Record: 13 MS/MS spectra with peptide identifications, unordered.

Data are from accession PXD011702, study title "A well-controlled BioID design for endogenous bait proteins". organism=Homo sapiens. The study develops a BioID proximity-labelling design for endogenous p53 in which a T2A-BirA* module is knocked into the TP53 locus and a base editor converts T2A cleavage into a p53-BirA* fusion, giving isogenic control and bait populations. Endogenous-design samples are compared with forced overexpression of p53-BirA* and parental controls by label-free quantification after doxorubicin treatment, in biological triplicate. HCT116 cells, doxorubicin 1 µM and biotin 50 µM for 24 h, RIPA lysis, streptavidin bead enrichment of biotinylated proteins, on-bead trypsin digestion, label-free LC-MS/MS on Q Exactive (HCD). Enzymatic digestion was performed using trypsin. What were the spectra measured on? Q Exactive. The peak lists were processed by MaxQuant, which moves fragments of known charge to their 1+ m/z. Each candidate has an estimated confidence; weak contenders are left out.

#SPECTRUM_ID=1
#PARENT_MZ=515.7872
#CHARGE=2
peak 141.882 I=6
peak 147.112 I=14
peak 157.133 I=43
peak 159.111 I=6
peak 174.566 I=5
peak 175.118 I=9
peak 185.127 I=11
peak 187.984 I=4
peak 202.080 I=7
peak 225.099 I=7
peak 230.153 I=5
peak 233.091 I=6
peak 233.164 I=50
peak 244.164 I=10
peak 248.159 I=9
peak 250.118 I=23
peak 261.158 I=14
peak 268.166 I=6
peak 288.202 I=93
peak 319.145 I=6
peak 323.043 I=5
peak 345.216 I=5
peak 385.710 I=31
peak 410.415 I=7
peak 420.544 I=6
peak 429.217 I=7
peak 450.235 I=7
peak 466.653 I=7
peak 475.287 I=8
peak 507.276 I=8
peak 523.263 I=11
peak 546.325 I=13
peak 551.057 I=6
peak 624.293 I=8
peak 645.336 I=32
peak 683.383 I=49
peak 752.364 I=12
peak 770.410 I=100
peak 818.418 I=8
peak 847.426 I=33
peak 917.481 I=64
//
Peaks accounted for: [(147.112, "y1"), (225.099, "int. SH"), (230.153, "y2-H2O"), (233.164, "a2"), (248.159, "y2"), (261.158, "b2"), (385.710, "y7²⁺"), (450.235, "y8-H2O²⁺"), (475.287, "y4"), (507.276, "p-NH3²⁺"), (546.325, "y5"), (683.383, "y6"), (770.410, "y7"), (917.481, "y8")]
Possible peptides:
1. IFSHAQVTK (0.99)
Molecular formula: C47H75N13O13
Intensity explained: 50%
Bonds covered: 7 of 8
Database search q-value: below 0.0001
Protein: Acetyl-CoA carboxylase 1 (ACACA, Q13085)
Species: Homo sapiens

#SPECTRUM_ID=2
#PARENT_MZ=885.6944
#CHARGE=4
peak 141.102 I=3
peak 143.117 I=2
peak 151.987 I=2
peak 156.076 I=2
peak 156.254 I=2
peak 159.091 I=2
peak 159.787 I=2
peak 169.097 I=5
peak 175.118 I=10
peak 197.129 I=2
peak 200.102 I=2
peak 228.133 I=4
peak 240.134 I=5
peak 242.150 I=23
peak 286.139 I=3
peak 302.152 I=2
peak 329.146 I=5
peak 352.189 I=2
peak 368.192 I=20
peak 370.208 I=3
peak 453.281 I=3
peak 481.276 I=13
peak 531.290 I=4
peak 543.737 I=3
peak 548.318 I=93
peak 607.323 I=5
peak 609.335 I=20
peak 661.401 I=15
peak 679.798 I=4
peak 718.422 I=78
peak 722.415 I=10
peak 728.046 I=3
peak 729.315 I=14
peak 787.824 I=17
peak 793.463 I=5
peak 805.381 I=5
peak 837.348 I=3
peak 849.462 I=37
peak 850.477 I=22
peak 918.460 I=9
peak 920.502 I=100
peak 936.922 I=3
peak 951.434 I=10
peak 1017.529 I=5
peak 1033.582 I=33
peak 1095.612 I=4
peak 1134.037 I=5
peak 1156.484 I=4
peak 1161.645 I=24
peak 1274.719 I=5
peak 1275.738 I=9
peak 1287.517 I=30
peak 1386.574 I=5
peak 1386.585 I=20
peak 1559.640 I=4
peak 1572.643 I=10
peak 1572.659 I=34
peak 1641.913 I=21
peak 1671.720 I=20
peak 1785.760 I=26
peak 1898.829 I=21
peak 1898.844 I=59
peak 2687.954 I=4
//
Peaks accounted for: [(141.102, "int. PA-CO"), (169.097, "int. PA"), (175.118, "y1"), (200.102, "int. AQ"), (228.133, "int. QV"), (240.134, "int. PAA"), (242.150, "b2"), (286.139, "int. VAD"), (302.152, "int. MVA"), (329.146, "int. DVN"), (368.192, "int. PAAQ"), (370.208, "int. QLQ"), (481.276, "int. PAAQL"), (531.290, "y4-NH3"), (548.318, "y4"), (607.323, "b5"), (609.335, "int. PAAQLQ"), (661.401, "y5"), (718.422, "y6"), (729.315, "b12²⁺"), (849.462, "y7"), (920.502, "y8"), (1033.582, "y9"), (1156.484, "b9"), (1161.645, "y10"), (1274.719, "y11"), (1287.517, "b10"), (1386.585, "b11"), (1572.643, "b13"), (1641.913, "y15"), (1671.720, "b14"), (1785.760, "b15"), (1898.844, "b16")]
Possible peptides:
1. LQVEHPC[Cysteinyl]TEMVADVNLPAAQLQIAMGIPLYR (0.85)
2. other (0.15)
Molecular formula: C154H251N41O46S4
Intensity explained: 78%
Bonds covered: 19 of 30
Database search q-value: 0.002
Protein: Acetyl-CoA carboxylase 1 (ACACA, Q13085)
Species: Homo sapiens

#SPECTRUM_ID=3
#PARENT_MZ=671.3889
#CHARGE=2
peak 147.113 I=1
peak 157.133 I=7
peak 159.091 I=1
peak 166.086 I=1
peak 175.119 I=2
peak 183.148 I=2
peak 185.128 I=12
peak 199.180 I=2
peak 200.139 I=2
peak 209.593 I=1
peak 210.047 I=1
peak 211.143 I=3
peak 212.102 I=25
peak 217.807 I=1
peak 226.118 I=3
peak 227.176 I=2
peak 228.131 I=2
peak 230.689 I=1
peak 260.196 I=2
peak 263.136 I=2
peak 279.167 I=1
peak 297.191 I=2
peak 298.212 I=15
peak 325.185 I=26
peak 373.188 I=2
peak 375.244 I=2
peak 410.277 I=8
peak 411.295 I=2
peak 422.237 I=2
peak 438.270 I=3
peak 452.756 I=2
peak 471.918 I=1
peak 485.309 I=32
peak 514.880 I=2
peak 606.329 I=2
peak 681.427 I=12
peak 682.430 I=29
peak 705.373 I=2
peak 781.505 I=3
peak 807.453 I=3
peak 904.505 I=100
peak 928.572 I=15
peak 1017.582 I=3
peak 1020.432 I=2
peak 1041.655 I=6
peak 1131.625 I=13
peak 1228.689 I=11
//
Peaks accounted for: [(175.119, "y1"), (183.148, "a2"), (199.180, "int. LL-CO"), (200.139, "int. NI-CO"), (211.143, "b2"), (212.102, "int. PN"), (227.176, "int. LL"), (228.131, "int. NI"), (297.191, "a3"), (325.185, "b3"), (373.188, "int. PFQ"), (410.277, "a4"), (422.237, "int. PNIP"), (438.270, "b4"), (452.756, "y7²⁺"), (606.329, "y10-NH3²⁺"), (807.453, "y6"), (904.505, "y7"), (1017.582, "y8"), (1131.625, "y9"), (1228.689, "y10")]
Possible peptides:
1. IPNIPFQMLLR (0.99)
Molecular formula: C63H104N16O14S
Intensity explained: 58%
Bonds covered: 6 of 10
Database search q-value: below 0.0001
Protein: Pyruvate carboxylase, mitochondrial (PC, P11498)
Species: Homo sapiens

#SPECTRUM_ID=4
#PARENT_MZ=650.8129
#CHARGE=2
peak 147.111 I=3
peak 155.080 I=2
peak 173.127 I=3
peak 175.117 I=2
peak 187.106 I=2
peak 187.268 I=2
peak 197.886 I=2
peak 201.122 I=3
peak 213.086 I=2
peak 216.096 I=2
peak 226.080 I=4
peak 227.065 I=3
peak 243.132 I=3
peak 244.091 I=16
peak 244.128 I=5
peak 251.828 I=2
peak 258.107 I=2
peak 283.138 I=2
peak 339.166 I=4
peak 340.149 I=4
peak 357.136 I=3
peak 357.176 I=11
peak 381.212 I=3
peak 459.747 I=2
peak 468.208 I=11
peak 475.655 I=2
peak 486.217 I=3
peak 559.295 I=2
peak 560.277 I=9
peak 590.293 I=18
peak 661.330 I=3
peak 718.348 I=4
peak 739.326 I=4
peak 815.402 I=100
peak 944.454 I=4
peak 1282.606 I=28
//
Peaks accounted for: [(147.111, "y1"), (155.080, "int. PG"), (201.122, "y2-NH3"), (216.096, "a2"), (226.080, "b2-H2O"), (227.065, "b2-NH3"), (243.132, "int. LE"), (244.091, "b2"), (339.166, "b3-H2O"), (340.149, "b3-NH3"), (357.176, "b3"), (468.208, "b4-H2O"), (486.217, "b4"), (590.293, "y6"), (661.330, "y7"), (718.348, "y8"), (815.402, "y9"), (944.454, "y10")]
Possible peptides:
1. QDLEPGAPSMGAK (0.99)
Molecular formula: C54H89N15O20S
Intensity explained: 72%
Bonds covered: 7 of 12
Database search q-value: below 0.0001
Protein: Bifunctional glutamate/proline--tRNA ligase (EPRS1, P07814)
Species: Homo sapiens

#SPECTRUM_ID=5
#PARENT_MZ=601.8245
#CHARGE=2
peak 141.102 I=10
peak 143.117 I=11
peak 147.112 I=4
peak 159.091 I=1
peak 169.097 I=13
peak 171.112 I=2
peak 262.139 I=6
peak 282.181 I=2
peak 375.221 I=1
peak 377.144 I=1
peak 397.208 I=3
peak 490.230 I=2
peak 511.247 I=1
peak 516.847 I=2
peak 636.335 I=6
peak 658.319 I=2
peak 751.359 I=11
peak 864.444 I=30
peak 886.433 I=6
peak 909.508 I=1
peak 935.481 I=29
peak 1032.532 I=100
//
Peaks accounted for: [(141.102, "int. PA-CO"), (143.117, "a2"), (147.112, "y1"), (169.097, "int. PA"), (171.112, "b2"), (262.139, "y2"), (282.181, "int. IPA"), (375.221, "y3"), (377.144, "int. DNF"), (397.208, "int. PALD"), (490.230, "int. LDNF"), (511.247, "int. PALDN"), (636.335, "y5"), (658.319, "int. PALDNF"), (751.359, "y6"), (864.444, "y7"), (935.481, "y8"), (1032.532, "y9")]
Possible peptides:
1. GIPALDNFLDK (0.99)
Molecular formula: C55H87N13O17
Intensity explained: 96%
Bonds covered: 8 of 10
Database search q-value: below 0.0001
Protein: Elongation factor 2 (EEF2, P13639)
Species: Homo sapiens

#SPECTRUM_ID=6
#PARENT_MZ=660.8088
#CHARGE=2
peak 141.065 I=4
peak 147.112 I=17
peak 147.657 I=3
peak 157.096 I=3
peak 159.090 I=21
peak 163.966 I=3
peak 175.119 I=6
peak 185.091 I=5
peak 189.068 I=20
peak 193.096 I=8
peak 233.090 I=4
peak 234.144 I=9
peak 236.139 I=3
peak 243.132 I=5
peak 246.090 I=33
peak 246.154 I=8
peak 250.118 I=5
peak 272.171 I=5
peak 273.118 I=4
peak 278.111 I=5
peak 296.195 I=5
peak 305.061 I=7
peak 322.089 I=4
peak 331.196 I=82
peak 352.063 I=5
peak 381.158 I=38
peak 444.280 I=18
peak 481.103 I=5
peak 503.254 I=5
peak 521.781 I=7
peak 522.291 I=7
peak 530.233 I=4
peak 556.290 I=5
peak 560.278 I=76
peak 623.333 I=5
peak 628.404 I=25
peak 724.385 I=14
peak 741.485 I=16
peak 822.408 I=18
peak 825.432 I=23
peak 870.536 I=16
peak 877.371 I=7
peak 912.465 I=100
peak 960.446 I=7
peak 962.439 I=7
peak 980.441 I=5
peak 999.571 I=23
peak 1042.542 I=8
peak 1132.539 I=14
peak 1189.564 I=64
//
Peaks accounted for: [(147.112, "y1"), (189.068, "b2"), (246.090, "b3"), (278.111, "int. GGY"), (522.291, "y4"), (623.333, "y5"), (724.385, "y6"), (825.432, "y7"), (912.465, "y8"), (1132.539, "y10"), (1189.564, "y11")]
Possible peptides:
1. MGGYSTTTDFIK (0.99)
Molecular formula: C58H89N13O20S
Intensity explained: 38%
Bonds covered: 9 of 11
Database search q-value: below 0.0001
Protein: Isocitrate dehydrogenase [NAD] subunit beta, mitochondrial (IDH3B, O43837)
Species: Homo sapiens

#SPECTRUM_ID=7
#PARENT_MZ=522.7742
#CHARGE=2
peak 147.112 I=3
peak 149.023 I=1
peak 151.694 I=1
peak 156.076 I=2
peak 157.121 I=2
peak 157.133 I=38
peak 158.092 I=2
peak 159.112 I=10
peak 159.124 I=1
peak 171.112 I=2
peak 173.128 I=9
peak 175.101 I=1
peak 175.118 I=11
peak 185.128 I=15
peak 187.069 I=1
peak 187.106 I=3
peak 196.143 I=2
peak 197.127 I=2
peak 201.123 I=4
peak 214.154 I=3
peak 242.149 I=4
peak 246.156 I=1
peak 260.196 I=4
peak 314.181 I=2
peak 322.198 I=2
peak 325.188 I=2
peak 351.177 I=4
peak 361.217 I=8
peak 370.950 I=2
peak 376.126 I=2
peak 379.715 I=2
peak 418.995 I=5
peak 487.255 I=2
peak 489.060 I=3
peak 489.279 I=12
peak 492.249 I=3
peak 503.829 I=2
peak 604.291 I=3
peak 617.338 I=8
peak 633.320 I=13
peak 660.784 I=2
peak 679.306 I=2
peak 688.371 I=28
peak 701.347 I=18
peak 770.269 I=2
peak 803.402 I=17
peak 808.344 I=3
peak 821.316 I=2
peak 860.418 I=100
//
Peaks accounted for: [(157.133, "a2"), (158.092, "y1-NH3"), (159.112, "int. SV-CO"), (171.112, "int. LG"), (175.118, "y1"), (185.128, "b2"), (187.069, "int. DA"), (187.106, "int. SV"), (214.154, "a3"), (242.149, "b3"), (361.217, "y3"), (487.255, "y9²⁺"), (489.279, "y4"), (617.338, "y5"), (688.371, "y6"), (803.402, "y7"), (860.418, "y8")]
Possible peptides:
1. ALGDAQQSVR (0.99)
Molecular formula: C42H73N15O16
Intensity explained: 71%
Bonds covered: 8 of 9
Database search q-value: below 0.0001
Protein: DnaJ homolog subfamily C member 7 (DNAJC7, Q99615)
Species: Homo sapiens

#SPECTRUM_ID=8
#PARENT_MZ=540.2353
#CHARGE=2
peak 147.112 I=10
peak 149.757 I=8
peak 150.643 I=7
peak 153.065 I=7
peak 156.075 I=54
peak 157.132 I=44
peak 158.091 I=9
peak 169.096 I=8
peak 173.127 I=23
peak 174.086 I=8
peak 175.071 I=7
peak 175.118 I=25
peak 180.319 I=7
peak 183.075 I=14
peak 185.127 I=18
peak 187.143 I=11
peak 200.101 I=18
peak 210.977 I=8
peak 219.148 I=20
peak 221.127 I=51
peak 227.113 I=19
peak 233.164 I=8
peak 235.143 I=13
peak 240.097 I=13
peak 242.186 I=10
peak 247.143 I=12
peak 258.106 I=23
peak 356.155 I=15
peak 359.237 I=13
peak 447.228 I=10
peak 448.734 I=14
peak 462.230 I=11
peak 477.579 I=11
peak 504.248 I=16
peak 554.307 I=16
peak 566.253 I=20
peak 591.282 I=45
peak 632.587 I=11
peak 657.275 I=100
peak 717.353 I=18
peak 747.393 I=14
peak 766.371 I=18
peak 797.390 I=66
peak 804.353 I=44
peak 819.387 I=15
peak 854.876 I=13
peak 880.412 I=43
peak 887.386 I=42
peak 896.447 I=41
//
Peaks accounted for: [(156.075, "y1"), (175.071, "b2"), (227.113, "y2"), (258.106, "b3-H2O"), (356.155, "y3"), (657.275, "y6"), (804.353, "y7"), (887.386, "y8-H2O")]
Possible peptides:
1. SSTFSDVEAH (0.99)
Molecular formula: C45H66N12O19
Intensity explained: 29%
Bonds covered: 6 of 9
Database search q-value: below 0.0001
Protein: Zinc finger protein 280C (ZNF280C, Q8ND82)
Species: Homo sapiens

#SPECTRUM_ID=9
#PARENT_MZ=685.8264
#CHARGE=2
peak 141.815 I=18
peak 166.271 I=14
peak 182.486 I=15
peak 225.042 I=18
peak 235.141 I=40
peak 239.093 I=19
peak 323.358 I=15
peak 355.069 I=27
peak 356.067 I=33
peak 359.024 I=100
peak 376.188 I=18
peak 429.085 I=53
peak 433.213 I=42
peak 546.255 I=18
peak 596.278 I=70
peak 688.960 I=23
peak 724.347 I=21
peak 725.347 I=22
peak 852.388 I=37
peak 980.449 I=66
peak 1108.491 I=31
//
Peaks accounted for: [(235.141, "a2"), (376.188, "y4"), (433.213, "y5"), (546.255, "y10-NH3²⁺"), (596.278, "y6"), (724.347, "y7"), (852.388, "y8"), (980.449, "y9"), (1108.491, "y10")]
Possible peptides:
1. VYQQQQYGSGGR (0.99)
Molecular formula: C58H87N19O20
Intensity explained: 49%
Bonds covered: 7 of 11
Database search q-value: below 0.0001
Protein: Heterogeneous nuclear ribonucleoprotein A/B (HNRNPAB, Q99729)
Species: Homo sapiens

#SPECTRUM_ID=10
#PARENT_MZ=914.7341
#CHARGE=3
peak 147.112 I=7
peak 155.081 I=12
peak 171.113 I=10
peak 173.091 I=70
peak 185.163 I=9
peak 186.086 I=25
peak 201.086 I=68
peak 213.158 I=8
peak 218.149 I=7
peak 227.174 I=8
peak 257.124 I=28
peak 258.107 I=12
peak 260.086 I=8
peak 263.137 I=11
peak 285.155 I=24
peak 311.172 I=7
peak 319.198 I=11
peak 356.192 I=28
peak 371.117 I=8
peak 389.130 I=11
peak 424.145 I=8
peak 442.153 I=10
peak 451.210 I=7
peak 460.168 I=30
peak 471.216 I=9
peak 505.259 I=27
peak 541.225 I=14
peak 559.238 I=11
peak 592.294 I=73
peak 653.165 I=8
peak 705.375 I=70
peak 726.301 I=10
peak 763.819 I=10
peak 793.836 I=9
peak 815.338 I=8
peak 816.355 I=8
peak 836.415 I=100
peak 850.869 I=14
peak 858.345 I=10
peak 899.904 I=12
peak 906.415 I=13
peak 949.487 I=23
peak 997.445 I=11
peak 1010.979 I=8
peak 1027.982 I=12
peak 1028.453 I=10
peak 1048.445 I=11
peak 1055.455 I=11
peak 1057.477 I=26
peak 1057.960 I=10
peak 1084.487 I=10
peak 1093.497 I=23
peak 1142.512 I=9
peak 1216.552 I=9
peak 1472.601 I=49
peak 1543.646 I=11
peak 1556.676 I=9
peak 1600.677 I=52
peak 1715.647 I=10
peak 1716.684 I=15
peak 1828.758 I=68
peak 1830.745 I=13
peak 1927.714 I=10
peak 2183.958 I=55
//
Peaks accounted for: [(147.112, "y1"), (171.113, "int. VA"), (173.091, "a2"), (185.163, "int. VL-CO"), (186.086, "int. AN"), (201.086, "b2"), (213.158, "int. VL"), (218.149, "y2"), (257.124, "int. ANA"), (258.107, "b3"), (260.086, "int. GSD"), (285.155, "int. VAN"), (319.198, "y3"), (356.192, "int. VANA"), (389.130, "int. EGSD"), (442.153, "b5-H2O"), (460.168, "b5"), (505.259, "y5"), (541.225, "b6-H2O"), (559.238, "b6"), (592.294, "y6"), (705.375, "y7"), (726.301, "b8-H2O"), (763.819, "y12-NH3²⁺"), (815.338, "b9"), (836.415, "y8"), (858.345, "y14²⁺"), (949.487, "y9"), (1048.445, "y18-NH3²⁺"), (1142.512, "b12"), (1472.601, "y11"), (1543.646, "y12"), (1600.677, "y13"), (1828.758, "y15"), (2183.958, "y19")]
Possible peptides:
1. AEGSDVANAVLDGADC[Glutathione]IMLSGETAK (0.90)
Molecular formula: C109H180N30O46S3
Intensity explained: 75%
Bonds covered: 18 of 24
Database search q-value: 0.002
Protein: Pyruvate kinase PKM (PKM, P14618)
Species: Homo sapiens

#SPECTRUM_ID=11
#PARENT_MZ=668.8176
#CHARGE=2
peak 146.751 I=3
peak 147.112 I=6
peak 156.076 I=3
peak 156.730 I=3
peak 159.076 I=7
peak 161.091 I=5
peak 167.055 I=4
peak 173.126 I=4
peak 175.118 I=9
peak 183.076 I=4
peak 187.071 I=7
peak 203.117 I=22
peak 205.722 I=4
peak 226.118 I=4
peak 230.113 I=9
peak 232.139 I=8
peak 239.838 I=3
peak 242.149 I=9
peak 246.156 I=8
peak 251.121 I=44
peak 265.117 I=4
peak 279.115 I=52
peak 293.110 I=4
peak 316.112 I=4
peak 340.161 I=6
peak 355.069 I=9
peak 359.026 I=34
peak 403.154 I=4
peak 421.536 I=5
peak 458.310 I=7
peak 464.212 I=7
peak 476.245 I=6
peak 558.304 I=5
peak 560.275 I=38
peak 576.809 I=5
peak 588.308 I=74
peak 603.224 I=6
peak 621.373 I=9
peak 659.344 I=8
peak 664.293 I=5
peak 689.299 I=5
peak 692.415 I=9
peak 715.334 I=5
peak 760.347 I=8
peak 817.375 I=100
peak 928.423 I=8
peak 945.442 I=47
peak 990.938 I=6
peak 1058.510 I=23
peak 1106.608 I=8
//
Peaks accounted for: [(159.076, "int. TG"), (175.118, "y1"), (232.139, "y2"), (242.149, "int. IQ"), (251.121, "a2"), (279.115, "b2"), (464.212, "y10-H2O²⁺"), (588.308, "y6"), (760.347, "y8"), (817.375, "y9"), (945.442, "y10"), (1058.510, "y11")]
Possible peptides:
1. FMIQGGDPTGTGR (0.99)
Molecular formula: C56H89N17O19S
Intensity explained: 57%
Bonds covered: 7 of 12
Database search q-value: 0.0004
Protein: Peptidyl-prolyl cis-trans isomerase-like 1 (PPIL1, Q9Y3C6)
Species: Homo sapiens

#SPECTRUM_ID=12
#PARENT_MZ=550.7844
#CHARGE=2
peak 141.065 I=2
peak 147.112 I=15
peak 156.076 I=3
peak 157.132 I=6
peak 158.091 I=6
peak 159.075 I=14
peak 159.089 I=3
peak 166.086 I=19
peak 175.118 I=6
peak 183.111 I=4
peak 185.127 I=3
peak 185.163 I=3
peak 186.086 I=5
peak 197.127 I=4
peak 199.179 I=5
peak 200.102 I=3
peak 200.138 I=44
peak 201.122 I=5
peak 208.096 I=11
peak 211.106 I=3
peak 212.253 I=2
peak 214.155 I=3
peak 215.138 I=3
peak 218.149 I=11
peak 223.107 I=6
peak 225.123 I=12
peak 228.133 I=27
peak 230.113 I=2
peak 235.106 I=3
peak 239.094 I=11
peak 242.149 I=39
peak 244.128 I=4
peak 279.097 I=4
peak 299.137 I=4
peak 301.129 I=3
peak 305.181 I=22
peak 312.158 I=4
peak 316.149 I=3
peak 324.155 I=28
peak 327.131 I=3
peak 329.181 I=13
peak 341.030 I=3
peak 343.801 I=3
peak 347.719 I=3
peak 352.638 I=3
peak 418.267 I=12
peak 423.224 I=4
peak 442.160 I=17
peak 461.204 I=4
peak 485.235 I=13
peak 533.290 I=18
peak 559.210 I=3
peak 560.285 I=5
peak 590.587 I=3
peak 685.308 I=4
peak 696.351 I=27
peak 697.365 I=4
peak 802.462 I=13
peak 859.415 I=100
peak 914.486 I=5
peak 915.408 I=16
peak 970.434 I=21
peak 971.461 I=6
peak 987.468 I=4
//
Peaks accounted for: [(141.065, "int. SA-H2O"), (147.112, "y1"), (159.075, "int. SA"), (200.138, "y2-H2O"), (201.122, "y2-NH3"), (214.155, "a2"), (218.149, "y2"), (225.123, "b2-NH3"), (242.149, "b2"), (279.097, "int. YD"), (299.137, "int. YY-CO"), (305.181, "y3"), (316.149, "int. DIS"), (327.131, "int. YY"), (418.267, "y4"), (442.160, "int. YYD"), (485.235, "y8-H2O²⁺"), (533.290, "y5"), (696.351, "y6"), (859.415, "y7"), (970.434, "y8-NH3"), (987.468, "y8")]
Possible peptides:
1. LQYYDISAK (0.99)
Molecular formula: C51H77N11O16
Intensity explained: 60%
Bonds covered: 8 of 8
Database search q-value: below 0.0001
Protein: GTP-binding nuclear protein Ran (RAN, P62826)
Species: Homo sapiens

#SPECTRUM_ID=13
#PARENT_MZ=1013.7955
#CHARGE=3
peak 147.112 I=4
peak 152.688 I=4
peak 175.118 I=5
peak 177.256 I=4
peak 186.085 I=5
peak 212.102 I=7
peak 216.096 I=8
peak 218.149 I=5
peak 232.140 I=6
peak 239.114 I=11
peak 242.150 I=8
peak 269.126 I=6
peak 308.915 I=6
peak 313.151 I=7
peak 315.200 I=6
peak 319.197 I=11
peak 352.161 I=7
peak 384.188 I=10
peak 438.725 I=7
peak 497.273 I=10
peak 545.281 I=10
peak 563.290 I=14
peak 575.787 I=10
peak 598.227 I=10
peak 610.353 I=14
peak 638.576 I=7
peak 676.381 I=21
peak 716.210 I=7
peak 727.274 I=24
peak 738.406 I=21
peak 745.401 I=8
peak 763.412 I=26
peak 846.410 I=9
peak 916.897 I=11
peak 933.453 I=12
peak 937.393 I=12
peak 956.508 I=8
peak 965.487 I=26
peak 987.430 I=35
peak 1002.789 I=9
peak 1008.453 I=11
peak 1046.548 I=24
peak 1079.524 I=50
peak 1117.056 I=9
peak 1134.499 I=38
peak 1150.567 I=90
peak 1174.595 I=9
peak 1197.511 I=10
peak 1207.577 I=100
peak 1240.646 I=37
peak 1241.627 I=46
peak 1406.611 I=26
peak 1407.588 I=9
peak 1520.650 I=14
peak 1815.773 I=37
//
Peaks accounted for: [(147.112, "y1"), (212.102, "int. PN"), (216.096, "int. NT"), (218.149, "y2"), (239.114, "b2"), (269.126, "int. GPN"), (313.151, "int. PNT"), (319.197, "y3"), (438.725, "b9-H2O²⁺"), (545.281, "b6-H2O"), (563.290, "b6"), (575.787, "b12²⁺"), (676.381, "b7"), (727.274, "y4"), (745.401, "b8-H2O"), (763.412, "b8"), (916.897, "y14²⁺"), (965.487, "b10"), (987.430, "y6"), (1079.524, "b11"), (1134.499, "y7"), (1150.567, "b12"), (1207.577, "b13"), (1406.611, "y10"), (1520.650, "y11"), (1815.773, "y14-NH3")]
Possible peptides:
1. HTGPGILSMANAGPNTNGSQFFIC[Glutathione]TAK (0.90)
Molecular formula: C128H199N37O43S3
Intensity explained: 65%
Bonds covered: 16 of 26
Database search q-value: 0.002
Protein: Peptidyl-prolyl cis-trans isomerase A (PPIA, P62937)
Species: Homo sapiens